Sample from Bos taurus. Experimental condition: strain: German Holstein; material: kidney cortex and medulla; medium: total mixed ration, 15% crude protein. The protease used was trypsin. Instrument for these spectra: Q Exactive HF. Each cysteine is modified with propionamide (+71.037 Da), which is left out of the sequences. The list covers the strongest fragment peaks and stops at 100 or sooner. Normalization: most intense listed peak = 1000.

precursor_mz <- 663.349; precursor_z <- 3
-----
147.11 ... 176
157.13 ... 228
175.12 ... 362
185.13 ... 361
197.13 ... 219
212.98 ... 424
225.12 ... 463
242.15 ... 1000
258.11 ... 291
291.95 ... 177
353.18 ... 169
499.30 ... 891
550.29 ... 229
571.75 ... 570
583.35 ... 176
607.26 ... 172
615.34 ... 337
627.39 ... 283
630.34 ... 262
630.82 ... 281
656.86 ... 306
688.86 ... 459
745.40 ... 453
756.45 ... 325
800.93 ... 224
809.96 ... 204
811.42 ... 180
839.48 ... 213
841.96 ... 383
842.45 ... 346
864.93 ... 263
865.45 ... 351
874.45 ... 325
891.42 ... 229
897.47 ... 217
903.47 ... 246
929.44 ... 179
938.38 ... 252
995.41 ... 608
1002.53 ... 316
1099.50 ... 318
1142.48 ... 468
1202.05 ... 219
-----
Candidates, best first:
#1 LQEQLM(ox)GAVVM(ox)EKPNIR	0.99
Modified residues: oxidation on M6 and oxidation on M11
Monoisotopic mass: 1987.0231 Da
Intensity explained: 45%
Bond coverage: 10 of 16
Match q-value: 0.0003
Protein match: vesicle-fusing ATPase (VPS4A, G3X8E2)
Location: 109-125
Organism: Bos taurus
Observed mass: 1987.025 Da
Residues the ladder does not order: L1-Q2, E3-Q4, G7-V9, P14-I16
Fragment matches: 242.15 (b2), 499.30 (y4), 225.12 (b2-NH3), 688.86 (y12²⁺), 745.40 (y13²⁺), 175.12 (y1), 615.34 (y11²⁺), 756.45 (y6), 1002.53 (y8), 656.86 (y12-CH4SO²⁺), 258.11 (int. QE), 627.39 (y5), 903.47 (y7), 800.93 (y14-NH3²⁺), 839.48 (y7-CH4SO), 353.18 (b3-H2O)